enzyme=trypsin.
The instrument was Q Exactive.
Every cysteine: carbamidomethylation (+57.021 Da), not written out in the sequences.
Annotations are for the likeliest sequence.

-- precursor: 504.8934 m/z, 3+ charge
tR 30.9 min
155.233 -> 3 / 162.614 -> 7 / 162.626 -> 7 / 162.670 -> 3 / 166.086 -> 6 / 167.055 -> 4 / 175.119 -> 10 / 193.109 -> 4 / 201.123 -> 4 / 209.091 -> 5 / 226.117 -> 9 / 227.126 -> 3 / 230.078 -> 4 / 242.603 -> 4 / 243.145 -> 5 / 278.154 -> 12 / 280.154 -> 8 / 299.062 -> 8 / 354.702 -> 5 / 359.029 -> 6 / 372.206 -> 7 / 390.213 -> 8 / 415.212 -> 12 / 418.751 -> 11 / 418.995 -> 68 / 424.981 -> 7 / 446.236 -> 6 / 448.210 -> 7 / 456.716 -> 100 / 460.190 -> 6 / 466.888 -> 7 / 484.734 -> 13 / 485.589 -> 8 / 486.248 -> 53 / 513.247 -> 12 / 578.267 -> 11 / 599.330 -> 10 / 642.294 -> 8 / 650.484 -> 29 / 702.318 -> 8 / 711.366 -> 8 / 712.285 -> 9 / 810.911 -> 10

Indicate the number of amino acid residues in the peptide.
It contains 13 residues.

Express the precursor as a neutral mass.
1511.658 Da, the result of (m/z minus 1.00728) times 3.

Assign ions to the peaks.
278.154: y2, 415.212: y3, 486.248: y4, 599.330: y5, 243.145: b2, 390.213: b3, 484.734: y9-H3PO4^2, 513.247: y10-H3PO4^2, 226.117: b2-NH3, 372.206: b3-H2O, 702.318: b7-H3PO4

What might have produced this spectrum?
- NKFGS(ph)ADNIAHMK	very strong, 99%